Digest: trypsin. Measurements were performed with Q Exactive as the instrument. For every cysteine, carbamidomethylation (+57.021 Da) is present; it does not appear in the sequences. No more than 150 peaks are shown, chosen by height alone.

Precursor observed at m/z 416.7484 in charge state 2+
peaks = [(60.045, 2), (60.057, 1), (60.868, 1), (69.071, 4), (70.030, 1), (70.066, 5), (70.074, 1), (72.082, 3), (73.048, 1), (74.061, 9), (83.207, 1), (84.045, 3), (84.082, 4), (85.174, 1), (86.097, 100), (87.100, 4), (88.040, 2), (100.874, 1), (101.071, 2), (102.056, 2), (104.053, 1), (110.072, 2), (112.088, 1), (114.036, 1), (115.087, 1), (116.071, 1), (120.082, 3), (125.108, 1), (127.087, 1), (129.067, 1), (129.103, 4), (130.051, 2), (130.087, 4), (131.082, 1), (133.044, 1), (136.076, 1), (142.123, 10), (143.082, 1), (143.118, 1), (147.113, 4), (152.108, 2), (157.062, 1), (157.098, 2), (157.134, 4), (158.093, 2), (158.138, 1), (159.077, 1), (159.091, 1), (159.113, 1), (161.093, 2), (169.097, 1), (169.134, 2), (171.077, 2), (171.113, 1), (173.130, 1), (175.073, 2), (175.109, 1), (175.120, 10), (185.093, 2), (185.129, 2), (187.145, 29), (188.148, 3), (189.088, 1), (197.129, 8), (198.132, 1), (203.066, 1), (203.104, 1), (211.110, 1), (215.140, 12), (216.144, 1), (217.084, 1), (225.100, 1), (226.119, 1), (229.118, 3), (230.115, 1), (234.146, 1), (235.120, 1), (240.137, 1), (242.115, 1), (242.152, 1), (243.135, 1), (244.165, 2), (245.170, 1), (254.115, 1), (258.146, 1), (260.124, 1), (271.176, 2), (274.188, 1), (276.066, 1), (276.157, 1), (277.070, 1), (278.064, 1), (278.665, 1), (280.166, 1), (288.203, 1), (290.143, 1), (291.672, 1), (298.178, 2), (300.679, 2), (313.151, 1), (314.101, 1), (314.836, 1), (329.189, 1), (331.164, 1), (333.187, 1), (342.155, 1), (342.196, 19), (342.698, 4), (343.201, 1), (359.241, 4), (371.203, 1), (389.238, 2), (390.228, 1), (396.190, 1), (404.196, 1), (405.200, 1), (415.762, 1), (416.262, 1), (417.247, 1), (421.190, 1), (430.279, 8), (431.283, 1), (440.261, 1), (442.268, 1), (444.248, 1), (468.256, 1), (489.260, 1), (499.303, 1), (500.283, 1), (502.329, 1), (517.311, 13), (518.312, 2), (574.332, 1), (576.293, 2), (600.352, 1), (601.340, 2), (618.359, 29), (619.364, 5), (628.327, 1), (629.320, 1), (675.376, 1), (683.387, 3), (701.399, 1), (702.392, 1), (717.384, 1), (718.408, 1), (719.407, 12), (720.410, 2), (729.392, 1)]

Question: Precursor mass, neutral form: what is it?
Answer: 831.482 Da = 2 × (m/z − 1.00728).

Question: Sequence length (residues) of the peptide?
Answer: 8 residues in total.

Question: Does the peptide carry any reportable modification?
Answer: No, none.

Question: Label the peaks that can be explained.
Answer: y1+ (175.120), y2+ (288.203), y3+ (359.241), y4+ (430.279), y5+ (517.311), y6+ (618.359), y7+ (719.407), b2+ (215.140), y1-NH3+ (158.093), y2-NH3+ (271.176), y5-H2O+ (499.303), y5-NH3+ (500.283), y6-H2O+ (600.352), y6-H2O++ (300.679), y7-H2O+ (701.399), b2-H2O+ (197.129), b3-H2O+ (298.178), a2+ (187.145), internal AA-CO (115.087), internal SA-CO (131.082), internal AA (143.082), internal AL-CO (157.134), internal SA (159.077), internal TS-CO (161.093), internal TS-H2O (171.077), internal TT-CO (175.109), internal TT-H2O (185.093), internal AL (185.129), internal TS (189.088), internal TT (203.104), internal SAA (230.115), internal TSA-H2O (242.115), internal TSA (260.124), internal TSAA (331.164), internal SAAL (343.201), imm S (60.045), imm T (74.061), imm L/I (86.097), imm R-NH3 (112.088), imm L/I M+1 (87.100), internal AL-CO M+1 (158.138), a2+ M+1 (188.148), b2-H2O+ M+1 (198.132), b2+ M+1 (216.144), y4+ M+1 (431.283), y5+ M+1 (518.312), y6+ M+1 (619.364), y7+ M+1 (720.410)

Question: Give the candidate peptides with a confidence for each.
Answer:
* ITTSAALR - 0.99

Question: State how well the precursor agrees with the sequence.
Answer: The m/z should be 416.7480 in theory, so the error is +1.0 ppm.

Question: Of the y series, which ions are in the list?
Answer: y1, y2, y3, y4, y5, y6 and y7.

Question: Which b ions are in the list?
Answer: b2.

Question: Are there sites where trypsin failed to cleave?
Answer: No site was missed.